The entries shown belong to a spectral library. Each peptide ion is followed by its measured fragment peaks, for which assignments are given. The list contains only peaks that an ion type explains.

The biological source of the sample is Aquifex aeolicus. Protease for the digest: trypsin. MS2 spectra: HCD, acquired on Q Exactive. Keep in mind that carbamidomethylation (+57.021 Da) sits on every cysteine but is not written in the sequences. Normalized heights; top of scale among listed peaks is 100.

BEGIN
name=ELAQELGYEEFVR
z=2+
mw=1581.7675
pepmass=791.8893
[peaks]
171.113, 6 [int(LG)]
175.119, 18 [y1]
200.103, 23 [int(AQ)]
215.139, 40 [a2]
225.123, 6 [b2-18]
243.134, 29 [b2]
258.108, 12 [int(QE)]
274.187, 5 [y2]
296.161, 9 [b3-18]
313.186, 9 [int(LAQ)]
314.171, 11 [b3]
329.146, 16 [int(AQE)]
421.254, 8 [y3]
424.220, 9 [b4-18]
442.228, 8 [b4]
550.302, 11 [y4]
553.261, 10 [b5-18]
571.272, 6 [b5]
626.305, 7 [y10-18^2]
626.802, 10 [y10-17^2]
679.338, 13 [y5]
842.402, 16 [y6]
899.424, 100 [y7]
1012.508, 58 [y8]
1123.548, 6 [y9-18]
1124.548, 7 [y9-18 M+1]
1125.548, 7 [y9-18 M+2]
1141.551, 44 [y9]
1252.575, 5 [y10-17]
1269.613, 16 [y10]
1340.647, 20 [y11]
END
Conf.: very strong

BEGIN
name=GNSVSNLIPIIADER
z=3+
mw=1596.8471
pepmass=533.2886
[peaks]
172.072, 8 [b2]
175.120, 14 [y1]
259.106, 7 [b3]
304.161, 26 [y2]
315.166, 8 [int(SNL)]
490.224, 11 [y4]
603.312, 29 [y5]
655.306, 14 [b7-17]
672.330, 8 [b7]
716.393, 9 [y6]
813.447, 100 [y7]
END
Conf.: very strong

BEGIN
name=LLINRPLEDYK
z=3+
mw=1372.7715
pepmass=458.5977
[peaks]
199.180, 85 [a2]
227.175, 24 [b2]
292.165, 9 [y2-18]
310.176, 100 [y2]
358.160, 4 [int(LED)]
384.235, 9 [int(INR)]
425.202, 8 [y3]
455.212, 4 [int(PLED)]
497.320, 3 [int(LINR)]
517.766, 15 [y8^2]
565.304, 5 [y9-18^2]
574.313, 100 [y9^2]
630.850, 35 [y10^2]
764.383, 10 [y6]
1017.498, 3 [y8-17]
1034.528, 9 [y8]
END
Conf.: very strong

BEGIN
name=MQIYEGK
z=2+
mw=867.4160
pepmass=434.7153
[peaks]
186.123, 10 [y2-18]
204.134, 75 [y2]
242.151, 9 [int(QI)]
243.080, 21 [b2-17]
249.160, 14 [int(IY-28)]
260.107, 47 [b2]
277.155, 17 [int(IY)]
293.112, 11 [int(YE)]
315.166, 32 [y3-18]
333.177, 40 [y3]
350.135, 9 [int(YEG)]
360.192, 17 [y6-18^2]
496.242, 58 [y4]
609.325, 100 [y5]
719.375, 12 [y6-18]
720.357, 65 [y6-17]
737.384, 27 [y6]
END
Conf.: very strong